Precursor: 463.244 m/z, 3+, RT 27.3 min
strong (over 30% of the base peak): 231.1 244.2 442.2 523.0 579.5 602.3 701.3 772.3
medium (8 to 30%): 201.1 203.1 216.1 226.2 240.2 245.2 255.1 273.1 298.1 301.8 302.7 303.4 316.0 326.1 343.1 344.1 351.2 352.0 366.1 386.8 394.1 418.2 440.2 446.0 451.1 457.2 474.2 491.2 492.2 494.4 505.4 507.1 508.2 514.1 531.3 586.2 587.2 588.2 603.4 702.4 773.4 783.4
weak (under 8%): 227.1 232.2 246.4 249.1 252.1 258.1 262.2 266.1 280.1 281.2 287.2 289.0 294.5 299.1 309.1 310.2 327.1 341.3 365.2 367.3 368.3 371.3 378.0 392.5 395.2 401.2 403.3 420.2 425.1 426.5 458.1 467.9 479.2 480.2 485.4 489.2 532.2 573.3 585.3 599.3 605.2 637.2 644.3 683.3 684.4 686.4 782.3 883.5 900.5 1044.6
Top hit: DDLGSQAVALRDK [99%]
Modified residues: none
Calculated monoisotopic mass: 1386.7103 Da
Matched intensity: 49%
Bond coverage: 10 of 12
Source protein: Uncharacterized protein YtxH (ytxH, P40780)
Organism: Bacillus subtilis
Residues the ladder does not order: D12-K13
Ion assignments:
203.1  a2
231.1  b2
262.2  y2
301.8  y5^2
316.0  a3
326.1  b3-H2O
344.1  b3
351.2  y6^2
386.8  y7^2 or y11^3
394.1  b8^2
418.2  y3
457.2  precursor-H2O^3
494.4  y9^2
523.0  y10^2
531.3  y4
532.2  y4+i
579.5  y11^2
585.3  y5-NH3
602.3  y5
603.4  y5+i
701.3  y6
702.4  y6+i
772.3  y7
773.4  y7+i
900.5  y8
1044.6  y10

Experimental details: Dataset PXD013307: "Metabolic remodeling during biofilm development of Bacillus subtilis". The sample analysed here came from Bacillus subtilis subsp. subtilis NCIB 3610 = ATCC 6051 = DSM 10. Sample conditions: strain: NCIB 3610; material: pellicle biofilm cells; time: 28 h. The digest was prepared with trypsin. Tandem mass spectra were obtained by HCD. MS2 resolution: low (0.5 m/z tolerance).